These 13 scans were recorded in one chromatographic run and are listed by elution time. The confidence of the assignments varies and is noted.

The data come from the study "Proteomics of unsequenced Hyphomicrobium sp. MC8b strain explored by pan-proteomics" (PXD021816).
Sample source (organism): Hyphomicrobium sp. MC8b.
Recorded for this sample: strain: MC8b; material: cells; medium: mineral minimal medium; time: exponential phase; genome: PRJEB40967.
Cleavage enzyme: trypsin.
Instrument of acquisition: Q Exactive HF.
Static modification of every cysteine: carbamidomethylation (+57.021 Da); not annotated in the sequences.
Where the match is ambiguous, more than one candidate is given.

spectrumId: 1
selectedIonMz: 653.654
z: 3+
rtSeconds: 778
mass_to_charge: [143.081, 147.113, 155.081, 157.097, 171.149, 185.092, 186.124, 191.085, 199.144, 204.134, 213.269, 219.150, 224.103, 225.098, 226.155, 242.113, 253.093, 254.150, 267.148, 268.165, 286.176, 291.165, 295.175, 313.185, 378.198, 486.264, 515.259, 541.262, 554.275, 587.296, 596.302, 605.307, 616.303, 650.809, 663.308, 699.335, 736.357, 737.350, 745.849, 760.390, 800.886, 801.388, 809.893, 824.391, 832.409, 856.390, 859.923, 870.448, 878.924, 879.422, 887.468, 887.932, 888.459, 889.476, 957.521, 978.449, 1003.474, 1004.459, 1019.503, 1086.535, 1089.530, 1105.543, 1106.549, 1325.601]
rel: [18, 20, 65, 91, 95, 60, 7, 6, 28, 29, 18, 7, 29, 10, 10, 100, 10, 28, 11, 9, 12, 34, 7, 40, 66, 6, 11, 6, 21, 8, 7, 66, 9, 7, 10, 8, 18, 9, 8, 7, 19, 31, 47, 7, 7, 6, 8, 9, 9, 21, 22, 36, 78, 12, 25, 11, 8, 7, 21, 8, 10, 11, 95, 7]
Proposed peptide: SPGVFFDHDRGKTHSSGK
Estimated probability: 99%
Backbone bonds with an ion: 12 of 17
Measured neutral mass: 1957.940 Da
What each peak is:
m/z 147.113: y1
m/z 155.081: internal PG
m/z 157.097: a2
m/z 185.092: b2
m/z 186.124: y2-H2O
m/z 204.134: y2
m/z 224.103: b3-H2O
m/z 225.098: internal HS
m/z 242.113: b3
m/z 253.093: internal DH
m/z 254.150: internal PGV
m/z 291.165: y3
m/z 378.198: y4
m/z 515.259: y5
m/z 596.302: y11-H2O++
m/z 605.307: y11++
m/z 616.303: y6
m/z 736.357: y13++
m/z 800.886: y14-H2O++
m/z 801.388: y14-H2O++ isotope
m/z 809.893: y14++
m/z 878.924: y16-H2O++
m/z 879.422: y16-NH3++
m/z 887.932: y16++
m/z 957.521: y9
Probably mixed in: VVSMGSTRPGANK (2+, m/z 652.34): b2 199.144, b3 286.176, y5 486.264, y9 887.468, y11 1105.543

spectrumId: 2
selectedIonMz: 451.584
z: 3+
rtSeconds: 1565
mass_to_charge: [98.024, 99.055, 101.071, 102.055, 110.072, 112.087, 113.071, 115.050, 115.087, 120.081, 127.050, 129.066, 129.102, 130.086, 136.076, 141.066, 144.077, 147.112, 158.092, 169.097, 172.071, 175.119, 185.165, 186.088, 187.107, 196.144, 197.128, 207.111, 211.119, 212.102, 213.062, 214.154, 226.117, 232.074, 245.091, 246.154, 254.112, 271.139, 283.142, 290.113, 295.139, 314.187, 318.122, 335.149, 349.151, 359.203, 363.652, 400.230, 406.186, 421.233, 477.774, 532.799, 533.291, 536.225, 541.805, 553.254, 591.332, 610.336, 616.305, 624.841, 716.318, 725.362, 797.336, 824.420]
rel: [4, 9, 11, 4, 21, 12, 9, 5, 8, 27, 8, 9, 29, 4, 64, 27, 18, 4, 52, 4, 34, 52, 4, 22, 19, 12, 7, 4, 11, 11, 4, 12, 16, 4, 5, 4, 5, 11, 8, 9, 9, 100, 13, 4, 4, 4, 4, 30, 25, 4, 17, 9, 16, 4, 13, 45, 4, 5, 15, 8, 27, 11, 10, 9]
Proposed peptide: NGVQLVDARPAGR
Estimated probability: 98%
Backbone bonds with an ion: 7 of 12
Source protein: Sulfurtransferase (SAMN04488557_2105, A0A1I7NGG5)
Measured neutral mass: 1351.730 Da
What each peak is:
m/z 101.071: Q immonium
m/z 112.087: R-NH3 immonium
m/z 144.077: a2
m/z 158.092: y1-NH3
m/z 172.071: b2
m/z 175.119: y1
m/z 226.117: internal PAG
m/z 254.112: b3-NH3
m/z 271.139: b3
m/z 314.187: y6++
m/z 400.230: y4
m/z 421.233: y8++
m/z 477.774: y9++
m/z 532.799: y10-H2O++
m/z 533.291: y10-NH3++
m/z 541.805: y10++
m/z 591.332: y11++
m/z 610.336: y6-NH3
m/z 725.362: y7-NH3

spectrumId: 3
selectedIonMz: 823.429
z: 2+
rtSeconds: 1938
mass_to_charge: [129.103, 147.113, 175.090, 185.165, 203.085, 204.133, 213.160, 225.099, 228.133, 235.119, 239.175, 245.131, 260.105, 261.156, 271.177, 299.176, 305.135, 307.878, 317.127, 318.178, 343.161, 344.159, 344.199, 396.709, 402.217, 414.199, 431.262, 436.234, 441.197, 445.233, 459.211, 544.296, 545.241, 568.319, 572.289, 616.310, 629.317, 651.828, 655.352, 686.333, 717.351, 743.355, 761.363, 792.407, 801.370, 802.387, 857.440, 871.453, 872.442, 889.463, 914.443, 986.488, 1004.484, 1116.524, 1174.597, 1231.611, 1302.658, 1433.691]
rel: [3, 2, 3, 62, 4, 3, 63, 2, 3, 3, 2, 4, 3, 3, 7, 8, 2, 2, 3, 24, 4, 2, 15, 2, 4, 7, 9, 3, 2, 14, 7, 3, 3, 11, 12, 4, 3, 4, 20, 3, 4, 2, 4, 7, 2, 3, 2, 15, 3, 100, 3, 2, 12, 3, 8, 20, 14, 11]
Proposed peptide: VIMAGGIDPHSHIGGGK
Estimated probability: 99%
Backbone bonds with an ion: 14 of 16
Measured neutral mass: 1644.843 Da
What each peak is:
m/z 129.103: y1-H2O
m/z 147.113: y1
m/z 175.090: internal MA-CO
m/z 185.165: a2
m/z 203.085: internal MA
m/z 204.133: y2
m/z 213.160: b2
m/z 225.099: internal HS
m/z 228.133: internal GGI
m/z 235.119: internal PH
m/z 245.131: internal IM
m/z 260.105: internal MAG
m/z 261.156: y3
m/z 317.127: internal MAGG
m/z 318.178: y4
m/z 343.161: internal GGID
m/z 344.199: b3
m/z 396.709: y8++
m/z 431.262: y5
m/z 436.234: y9-H2O++
m/z 445.233: y9++
m/z 459.211: internal PHSH
m/z 568.319: y6
m/z 572.289: internal PHSHI
m/z 616.310: y13++
m/z 629.317: internal PHSHIG
m/z 651.828: y14++
m/z 655.352: y7
m/z 717.351: y15++
m/z 792.407: y8
m/z 871.453: y9-H2O
m/z 872.442: y9-NH3
m/z 889.463: y9
m/z 986.488: y10-H2O
m/z 1004.484: y10
m/z 1174.597: y12
m/z 1231.611: y13
m/z 1302.658: y14
m/z 1433.691: y15

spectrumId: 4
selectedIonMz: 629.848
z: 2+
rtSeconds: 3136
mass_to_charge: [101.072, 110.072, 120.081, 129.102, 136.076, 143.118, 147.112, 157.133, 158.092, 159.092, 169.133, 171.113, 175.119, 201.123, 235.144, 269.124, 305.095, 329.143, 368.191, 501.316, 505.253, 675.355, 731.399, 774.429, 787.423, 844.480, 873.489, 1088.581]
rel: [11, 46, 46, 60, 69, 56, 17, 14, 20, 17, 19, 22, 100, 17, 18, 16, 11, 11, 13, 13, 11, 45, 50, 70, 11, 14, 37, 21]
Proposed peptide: VAGGTVVAVSGWR
Estimated probability: 99%
Backbone bonds with an ion: 6 of 12
Source protein: UPF0056 membrane protein (SAMN04488557_0201, A0A1I7MTZ9)
Measured neutral mass: 1257.681 Da
What each peak is:
m/z 143.118: a2
m/z 158.092: y1-NH3
m/z 159.092: W immonium
m/z 171.113: b2
m/z 175.119: y1
m/z 201.123: internal TV
m/z 368.191: b5-H2O
m/z 505.253: y4
m/z 675.355: y6
m/z 774.429: y7
m/z 873.489: y8
m/z 1088.581: y11

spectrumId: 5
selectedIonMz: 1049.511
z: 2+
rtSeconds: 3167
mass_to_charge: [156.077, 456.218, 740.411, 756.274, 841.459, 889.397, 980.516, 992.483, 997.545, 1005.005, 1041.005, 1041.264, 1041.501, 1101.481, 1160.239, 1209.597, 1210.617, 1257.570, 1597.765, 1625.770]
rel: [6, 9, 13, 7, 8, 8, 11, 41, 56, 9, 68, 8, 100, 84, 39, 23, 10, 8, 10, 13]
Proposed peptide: GCMAAELRPDGVPTGLPSRN
Estimated probability: 60%
Measured neutral mass: 2097.007 Da
What each peak is:
m/z 456.218: y4-NH3
m/z 841.459: y8
m/z 889.397: b8
m/z 980.516: y10-NH3
m/z 997.545: y10
m/z 1041.005: precursor-NH3++
m/z 1041.501: precursor-NH3++ isotope
m/z 1101.481: b10
m/z 1257.570: b12
m/z 1625.770: b16

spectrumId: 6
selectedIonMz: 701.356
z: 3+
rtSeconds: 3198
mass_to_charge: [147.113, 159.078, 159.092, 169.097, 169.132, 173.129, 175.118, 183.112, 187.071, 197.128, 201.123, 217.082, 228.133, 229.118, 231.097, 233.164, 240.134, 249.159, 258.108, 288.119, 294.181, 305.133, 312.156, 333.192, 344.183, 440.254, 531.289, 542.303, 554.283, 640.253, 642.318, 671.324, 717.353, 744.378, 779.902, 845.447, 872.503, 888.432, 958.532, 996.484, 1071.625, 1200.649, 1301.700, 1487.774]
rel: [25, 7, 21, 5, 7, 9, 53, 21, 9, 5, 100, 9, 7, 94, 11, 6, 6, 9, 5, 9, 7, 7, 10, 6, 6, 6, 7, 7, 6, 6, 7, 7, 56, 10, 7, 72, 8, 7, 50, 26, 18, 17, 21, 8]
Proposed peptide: VEVTDAGETELIKGEQLDR
Estimated probability: 99%
Backbone bonds with an ion: 11 of 18
Source protein: DNA-directed RNA polymerase subunit beta' (rpoC, A0A1I7ND08)
Measured neutral mass: 2101.046 Da
What each peak is:
m/z 159.078: internal DA-CO
m/z 175.118: y1
m/z 187.071: internal DA
m/z 201.123: a2
m/z 217.082: internal TD
m/z 229.118: b2
m/z 231.097: internal ET
m/z 258.108: internal EQ
m/z 288.119: internal TDA
m/z 344.183: internal TEL
m/z 531.289: y4
m/z 642.318: y5-H2O
m/z 717.353: y6
m/z 744.378: y13++
m/z 779.902: y14++
m/z 845.447: y7
m/z 958.532: y8
m/z 1071.625: y9
m/z 1200.649: y10
m/z 1301.700: y11
m/z 1487.774: y13

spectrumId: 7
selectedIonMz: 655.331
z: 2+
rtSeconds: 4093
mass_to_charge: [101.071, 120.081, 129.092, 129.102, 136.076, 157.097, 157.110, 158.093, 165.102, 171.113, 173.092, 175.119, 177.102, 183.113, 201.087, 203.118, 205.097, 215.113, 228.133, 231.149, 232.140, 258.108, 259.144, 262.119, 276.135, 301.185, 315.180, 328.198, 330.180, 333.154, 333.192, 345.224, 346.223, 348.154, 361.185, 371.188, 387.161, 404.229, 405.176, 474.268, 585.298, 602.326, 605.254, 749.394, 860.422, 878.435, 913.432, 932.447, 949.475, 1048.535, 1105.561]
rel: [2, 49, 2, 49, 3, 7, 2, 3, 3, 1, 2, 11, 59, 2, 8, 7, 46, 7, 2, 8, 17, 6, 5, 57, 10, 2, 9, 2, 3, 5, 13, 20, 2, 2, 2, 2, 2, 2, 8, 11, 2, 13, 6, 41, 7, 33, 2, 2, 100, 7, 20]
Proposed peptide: GFGVAEFQEIGR
Estimated probability: 99%
Backbone bonds with an ion: 10 of 11
Measured neutral mass: 1308.647 Da
What each peak is:
m/z 101.071: Q immonium
m/z 120.081: F immonium
m/z 129.102: internal GV-CO
m/z 157.097: internal GV
m/z 157.110: y1-H2O
m/z 158.093: y1-NH3
m/z 171.113: internal VA
m/z 173.092: internal AE-CO
m/z 175.119: y1
m/z 177.102: a2
m/z 201.087: internal AE
m/z 205.097: b2
m/z 215.113: y2-NH3
m/z 228.133: internal GVA
m/z 232.140: y2
m/z 258.108: internal QE
m/z 262.119: b3
m/z 276.135: internal FQ
m/z 328.198: y3-NH3
m/z 333.192: a4
m/z 345.224: y3
m/z 348.154: internal AEF
m/z 361.185: b4
m/z 405.176: internal EFQ
m/z 474.268: y4
m/z 585.298: y5-NH3
m/z 602.326: y5
m/z 749.394: y6
m/z 860.422: y7-H2O
m/z 878.435: y7
m/z 932.447: y8-NH3
m/z 949.475: y8
m/z 1048.535: y9
m/z 1105.561: y10

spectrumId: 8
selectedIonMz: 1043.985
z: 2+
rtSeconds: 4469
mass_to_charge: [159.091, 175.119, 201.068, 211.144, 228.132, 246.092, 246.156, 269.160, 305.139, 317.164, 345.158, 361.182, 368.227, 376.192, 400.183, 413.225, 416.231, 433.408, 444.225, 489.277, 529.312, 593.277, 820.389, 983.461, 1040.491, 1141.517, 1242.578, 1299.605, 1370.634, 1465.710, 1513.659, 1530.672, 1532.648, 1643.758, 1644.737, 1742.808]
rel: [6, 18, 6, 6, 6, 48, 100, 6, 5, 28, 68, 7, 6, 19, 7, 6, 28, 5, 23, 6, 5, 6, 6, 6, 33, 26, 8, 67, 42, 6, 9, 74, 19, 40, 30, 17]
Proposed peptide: GGMVVICAGTTGYNLTMDAR
Estimated probability: 99%
Backbone bonds with an ion: 15 of 19
Measured neutral mass: 2085.955 Da
What each peak is:
m/z 175.119: y1
m/z 228.132: internal NL
m/z 246.092: b3
m/z 246.156: y2
m/z 317.164: a4
m/z 345.158: b4
m/z 361.182: y3
m/z 416.231: a5
m/z 444.225: b5
m/z 593.277: y5
m/z 820.389: y7
m/z 983.461: y8
m/z 1040.491: y9
m/z 1141.517: y10
m/z 1242.578: y11
m/z 1299.605: y12
m/z 1370.634: y13
m/z 1513.659: y14-NH3
m/z 1530.672: y14
m/z 1643.758: y15
m/z 1742.808: y16

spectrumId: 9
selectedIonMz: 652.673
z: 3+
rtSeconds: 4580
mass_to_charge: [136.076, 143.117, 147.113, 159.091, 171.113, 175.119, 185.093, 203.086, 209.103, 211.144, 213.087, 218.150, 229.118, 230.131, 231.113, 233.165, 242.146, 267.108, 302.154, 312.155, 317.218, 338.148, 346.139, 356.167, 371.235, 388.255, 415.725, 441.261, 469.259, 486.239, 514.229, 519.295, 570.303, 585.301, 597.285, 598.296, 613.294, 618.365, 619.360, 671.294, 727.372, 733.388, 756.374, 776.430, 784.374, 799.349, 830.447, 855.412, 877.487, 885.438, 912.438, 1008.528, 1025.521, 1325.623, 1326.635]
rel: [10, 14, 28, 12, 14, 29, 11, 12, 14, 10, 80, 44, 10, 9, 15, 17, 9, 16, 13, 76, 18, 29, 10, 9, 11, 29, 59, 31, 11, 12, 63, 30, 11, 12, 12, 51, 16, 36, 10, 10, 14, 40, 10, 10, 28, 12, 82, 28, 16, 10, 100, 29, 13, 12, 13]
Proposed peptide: LFAHEWAGITPDVMAVAK
Estimated probability: 99%
Backbone bonds with an ion: 14 of 17
Source protein: Acetylornithine aminotransferase (argD, N0B1Y1)
Measured neutral mass: 1954.997 Da
What each peak is:
m/z 143.117: internal GI-CO
m/z 147.113: y1
m/z 159.091: W immonium
m/z 171.113: internal GI
m/z 185.093: internal PD-CO
m/z 203.086: internal MA
m/z 209.103: internal AH
m/z 213.087: internal PD
m/z 218.150: y2
m/z 233.165: a2
m/z 267.108: internal HE
m/z 302.154: internal VMA
m/z 312.155: internal PDV
m/z 317.218: y3
m/z 338.148: internal AHE
m/z 371.235: y4-NH3
m/z 388.255: y4
m/z 415.725: y8++
m/z 441.261: a4
m/z 469.259: b4
m/z 514.229: internal PDVMA
m/z 519.295: y5
m/z 570.303: a5
m/z 598.296: b5
m/z 618.365: y6
m/z 733.388: y7
m/z 784.374: b6
m/z 830.447: y8
m/z 855.412: b7
m/z 912.438: b8
m/z 1025.521: b9

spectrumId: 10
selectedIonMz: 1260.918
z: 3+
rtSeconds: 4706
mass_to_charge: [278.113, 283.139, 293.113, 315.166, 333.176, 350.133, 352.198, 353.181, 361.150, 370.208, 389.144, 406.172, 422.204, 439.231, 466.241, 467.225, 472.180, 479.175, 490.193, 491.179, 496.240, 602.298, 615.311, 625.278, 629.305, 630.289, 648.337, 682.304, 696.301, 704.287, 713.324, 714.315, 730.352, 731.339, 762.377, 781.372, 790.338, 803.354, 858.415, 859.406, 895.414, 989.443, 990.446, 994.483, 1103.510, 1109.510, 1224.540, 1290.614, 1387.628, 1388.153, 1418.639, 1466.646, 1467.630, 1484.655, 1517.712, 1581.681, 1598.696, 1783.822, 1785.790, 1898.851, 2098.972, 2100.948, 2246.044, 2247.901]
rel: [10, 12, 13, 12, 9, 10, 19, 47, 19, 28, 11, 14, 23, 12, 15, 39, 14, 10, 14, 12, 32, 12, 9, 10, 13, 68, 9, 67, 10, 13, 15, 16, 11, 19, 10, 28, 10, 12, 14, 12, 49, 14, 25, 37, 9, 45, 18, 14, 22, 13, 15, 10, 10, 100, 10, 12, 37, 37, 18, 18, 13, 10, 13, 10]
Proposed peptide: NLQNYTQMGGSLEVFSLDGKNPYDDVNVGEYEKG
Estimated probability: 90%
Backbone bonds with an ion: 15 of 33
Measured neutral mass: 3779.732 Da
What each peak is:
m/z 278.113: internal NY
m/z 293.113: internal EY
m/z 315.166: y3-H2O
m/z 333.176: y3
m/z 350.133: internal GEY
m/z 370.208: internal VNVG
m/z 406.172: internal QNY
m/z 479.175: internal GEYE
m/z 490.193: internal NPYD
m/z 491.179: internal PYDD
m/z 496.240: y4
m/z 625.278: y5
m/z 682.304: y6
m/z 704.287: internal PYDDVN
m/z 781.372: y7
m/z 895.414: y8
m/z 994.483: y9
m/z 1109.510: y10
m/z 1224.540: y11
m/z 1418.639: b13-H2O
m/z 1466.646: y13-H2O
m/z 1467.630: y13-NH3
m/z 1484.655: y13
m/z 1517.712: b14-H2O
m/z 1581.681: y14-NH3
m/z 1598.696: y14
m/z 1783.822: y16
m/z 1898.851: y17
m/z 2098.972: y19
m/z 2246.044: y20

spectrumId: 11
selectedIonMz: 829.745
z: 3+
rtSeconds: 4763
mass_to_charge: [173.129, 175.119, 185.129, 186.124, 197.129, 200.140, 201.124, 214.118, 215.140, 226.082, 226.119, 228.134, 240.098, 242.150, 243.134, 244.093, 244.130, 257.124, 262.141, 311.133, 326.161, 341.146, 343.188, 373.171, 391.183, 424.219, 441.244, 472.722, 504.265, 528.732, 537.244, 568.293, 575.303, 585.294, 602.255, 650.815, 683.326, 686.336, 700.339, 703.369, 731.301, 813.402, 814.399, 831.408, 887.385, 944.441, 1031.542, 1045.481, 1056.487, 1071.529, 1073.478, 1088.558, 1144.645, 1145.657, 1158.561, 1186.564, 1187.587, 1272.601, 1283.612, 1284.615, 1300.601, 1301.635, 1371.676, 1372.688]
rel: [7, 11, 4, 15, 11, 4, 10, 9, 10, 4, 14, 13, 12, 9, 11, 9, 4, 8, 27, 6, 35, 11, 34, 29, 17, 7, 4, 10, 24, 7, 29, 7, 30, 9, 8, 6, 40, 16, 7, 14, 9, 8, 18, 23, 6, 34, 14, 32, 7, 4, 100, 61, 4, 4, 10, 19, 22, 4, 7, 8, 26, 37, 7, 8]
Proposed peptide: WRPQDFNEINVGTLQQAIDDK
Estimated probability: 99%
Backbone bonds with an ion: 10 of 20
Source protein: Large ribosomal subunit protein uL15 (rplO, N0BDG5)
Measured neutral mass: 2486.213 Da
What each peak is:
m/z 185.129: internal AI
m/z 186.124: internal NV-CO
m/z 197.129: internal TL-H2O
m/z 200.140: internal IN-CO
m/z 214.118: internal NV
m/z 215.140: internal TL
m/z 226.119: internal PQ
m/z 228.134: internal IN
m/z 242.150: internal LQ
m/z 243.134: internal EI
m/z 244.093: internal QD
m/z 244.130: y2-H2O
m/z 257.124: internal QQ
m/z 262.141: y2
m/z 326.161: b2-NH3
m/z 341.146: internal PQD
m/z 343.188: b2
m/z 441.244: internal LQQA
m/z 472.722: b7++
m/z 528.732: b8-NH3++
m/z 537.244: b8++
m/z 568.293: b4
m/z 602.255: internal PQDFN
m/z 650.815: b10++
m/z 683.326: b5
m/z 700.339: b11++
m/z 731.301: internal PQDFNE
m/z 944.441: b7
m/z 1031.542: y9
m/z 1045.481: a8
m/z 1071.529: y10-NH3
m/z 1073.478: b8
m/z 1088.558: y10
m/z 1186.564: b9
m/z 1300.601: b10

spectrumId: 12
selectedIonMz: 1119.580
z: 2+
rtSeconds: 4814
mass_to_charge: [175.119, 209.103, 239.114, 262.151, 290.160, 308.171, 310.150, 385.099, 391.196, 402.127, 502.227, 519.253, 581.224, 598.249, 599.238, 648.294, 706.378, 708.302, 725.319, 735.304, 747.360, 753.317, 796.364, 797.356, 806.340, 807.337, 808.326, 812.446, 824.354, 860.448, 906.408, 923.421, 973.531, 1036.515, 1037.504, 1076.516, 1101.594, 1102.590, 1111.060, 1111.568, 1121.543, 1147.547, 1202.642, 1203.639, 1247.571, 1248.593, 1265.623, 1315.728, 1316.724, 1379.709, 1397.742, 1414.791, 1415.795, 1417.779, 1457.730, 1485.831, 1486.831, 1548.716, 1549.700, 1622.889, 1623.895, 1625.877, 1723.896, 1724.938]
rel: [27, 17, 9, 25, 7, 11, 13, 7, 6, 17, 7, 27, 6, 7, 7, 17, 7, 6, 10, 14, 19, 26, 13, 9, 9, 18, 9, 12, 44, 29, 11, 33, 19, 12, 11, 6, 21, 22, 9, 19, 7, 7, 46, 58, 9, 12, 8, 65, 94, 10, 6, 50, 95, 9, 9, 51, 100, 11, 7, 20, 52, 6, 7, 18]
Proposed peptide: NGDDLTHAVLTQIIVEQESR
Estimated probability: 90%
Backbone bonds with an ion: 15 of 19
Measured neutral mass: 2237.145 Da
What each peak is:
m/z 175.119: y1
m/z 209.103: internal HA
m/z 239.114: internal TH
m/z 262.151: y2
m/z 308.171: internal HAV
m/z 310.150: internal THA
m/z 385.099: b4-NH3
m/z 391.196: y3
m/z 402.127: b4
m/z 502.227: y4-NH3
m/z 519.253: y4
m/z 598.249: b6-H2O
m/z 599.238: b6-NH3
m/z 648.294: y5
m/z 725.319: a7
m/z 735.304: b7-H2O
m/z 747.360: y6
m/z 753.317: b7
m/z 796.364: a8
m/z 806.340: b8-H2O
m/z 807.337: b8-NH3
m/z 824.354: b8
m/z 860.448: y7
m/z 906.408: b9-NH3
m/z 923.421: b9
m/z 973.531: y8
m/z 1036.515: b10
m/z 1101.594: y9
m/z 1102.590: y9 isotope
m/z 1111.060: precursor-NH3++
m/z 1111.568: precursor-NH3++ isotope
m/z 1202.642: y10
m/z 1203.639: y10 isotope
m/z 1248.593: b12-NH3
m/z 1265.623: b12
m/z 1315.728: y11
m/z 1316.724: y11 isotope
m/z 1414.791: y12
m/z 1485.831: y13
m/z 1622.889: y14

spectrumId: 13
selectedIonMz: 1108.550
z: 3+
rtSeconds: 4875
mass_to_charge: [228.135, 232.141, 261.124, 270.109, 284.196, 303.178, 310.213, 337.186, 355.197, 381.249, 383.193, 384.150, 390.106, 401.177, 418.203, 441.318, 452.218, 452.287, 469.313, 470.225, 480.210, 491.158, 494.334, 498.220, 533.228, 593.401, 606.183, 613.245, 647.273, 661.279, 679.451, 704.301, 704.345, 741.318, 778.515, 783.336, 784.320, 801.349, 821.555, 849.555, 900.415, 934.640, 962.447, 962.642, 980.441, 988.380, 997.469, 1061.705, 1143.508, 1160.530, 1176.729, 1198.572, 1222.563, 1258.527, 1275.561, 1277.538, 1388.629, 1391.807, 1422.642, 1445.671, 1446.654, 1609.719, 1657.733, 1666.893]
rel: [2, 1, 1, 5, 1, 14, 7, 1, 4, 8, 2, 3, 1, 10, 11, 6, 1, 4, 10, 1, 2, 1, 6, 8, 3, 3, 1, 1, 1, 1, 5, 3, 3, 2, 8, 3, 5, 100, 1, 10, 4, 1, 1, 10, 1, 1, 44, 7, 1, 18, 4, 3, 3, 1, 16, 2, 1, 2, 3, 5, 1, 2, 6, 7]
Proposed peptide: KLNIPIVAIVDTNCDPDGIDYPVPGNDDAGR
Estimated probability: 99%
Backbone bonds with an ion: 22 of 30
Source protein: Small ribosomal subunit protein uS2 (rpsB, N0B5J7)
Measured neutral mass: 3322.628 Da
What each peak is:
m/z 228.135: internal LN
m/z 232.141: y2
m/z 261.124: internal YP
m/z 270.109: internal PDG
m/z 284.196: internal IVA
m/z 303.178: y3
m/z 310.213: internal PIV
m/z 381.249: b7-NH3++
m/z 383.193: internal PDGI
m/z 384.150: internal PGND
m/z 390.106: internal NCD
m/z 401.177: y8++
m/z 418.203: y4
m/z 441.318: a4
m/z 452.287: b4-NH3
m/z 469.313: b4
m/z 491.158: internal DTNC
m/z 494.334: internal PIVAI
m/z 498.220: internal PDGID
m/z 533.228: y5
m/z 593.401: internal PIVAIV
m/z 647.273: y6
m/z 661.279: internal PDGIDY
m/z 679.451: b6
m/z 704.301: y7
m/z 778.515: b7
m/z 783.336: y8-H2O
m/z 784.320: y8-NH3
m/z 801.349: y8
m/z 821.555: a8
m/z 849.555: b8
m/z 900.415: y9
m/z 934.640: a9
m/z 962.642: b9
m/z 980.441: y10-NH3
m/z 997.469: y10
m/z 1061.705: b10
m/z 1143.508: y11-NH3
m/z 1160.530: y11
m/z 1176.729: b11
m/z 1258.527: y12-NH3
m/z 1275.561: y12
m/z 1388.629: y13
m/z 1391.807: b13
m/z 1445.671: y14
m/z 1657.733: y16
m/z 1666.893: b15